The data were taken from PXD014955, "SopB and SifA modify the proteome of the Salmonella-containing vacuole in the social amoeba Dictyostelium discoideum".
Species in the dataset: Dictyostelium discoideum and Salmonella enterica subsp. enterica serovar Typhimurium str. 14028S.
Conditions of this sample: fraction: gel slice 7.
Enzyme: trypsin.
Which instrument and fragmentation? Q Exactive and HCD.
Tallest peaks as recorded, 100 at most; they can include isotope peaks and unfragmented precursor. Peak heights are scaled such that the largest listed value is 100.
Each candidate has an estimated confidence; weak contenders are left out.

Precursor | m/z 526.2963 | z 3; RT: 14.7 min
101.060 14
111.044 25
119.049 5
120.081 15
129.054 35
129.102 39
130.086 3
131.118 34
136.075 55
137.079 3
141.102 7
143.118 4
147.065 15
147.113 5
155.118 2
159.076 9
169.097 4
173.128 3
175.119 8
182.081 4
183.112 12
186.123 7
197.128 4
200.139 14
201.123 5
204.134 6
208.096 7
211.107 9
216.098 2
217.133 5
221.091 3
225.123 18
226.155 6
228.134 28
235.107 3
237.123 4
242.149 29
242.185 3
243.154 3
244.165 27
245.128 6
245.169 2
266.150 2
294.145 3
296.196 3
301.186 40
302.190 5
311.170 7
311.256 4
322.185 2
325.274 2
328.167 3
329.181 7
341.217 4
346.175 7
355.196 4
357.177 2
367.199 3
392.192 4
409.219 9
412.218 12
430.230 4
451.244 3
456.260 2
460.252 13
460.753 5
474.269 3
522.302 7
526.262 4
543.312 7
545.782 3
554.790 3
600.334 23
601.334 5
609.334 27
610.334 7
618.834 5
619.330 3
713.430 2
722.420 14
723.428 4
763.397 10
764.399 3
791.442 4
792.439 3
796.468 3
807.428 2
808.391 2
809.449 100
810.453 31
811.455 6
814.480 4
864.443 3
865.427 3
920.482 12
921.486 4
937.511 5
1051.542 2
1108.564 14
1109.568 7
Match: LNIKPFTYGLE[Carbamidomethyl]PK 75%
Fragment annotation:
- Imm-F, 120.081
- y1-H2O, 129.102
- y1-NH3, 130.086
- Imm-Y, 136.075
- Imm-Y+i, 137.079
- y1, 147.113
- a2, 200.139
- b2-NH3, 211.107
- b4-H2O²⁺, 226.155
- b2, 228.134
- y2, 244.165
- y2+i, 245.169
- int PFT-H2O, 328.167
- b3, 341.217
- int PFT, 346.175
- int GLE[Carbamidomethyl], 357.177
- y3-H2O, 412.218
- y3, 430.230
- int KPFT, 474.269
- y4, 543.312
- y9-H2O²⁺, 545.782
- y9²⁺, 554.790
- y5, 600.334
- y5+i, 601.334
- y10²⁺, 618.834
- y10²⁺+i, 619.330
- b6, 713.430
- y6, 763.397
- y6+i, 764.399
- b7-H2O, 796.468
- b7, 814.480
- y7, 864.443
- y9, 1108.564
- y9+i, 1109.568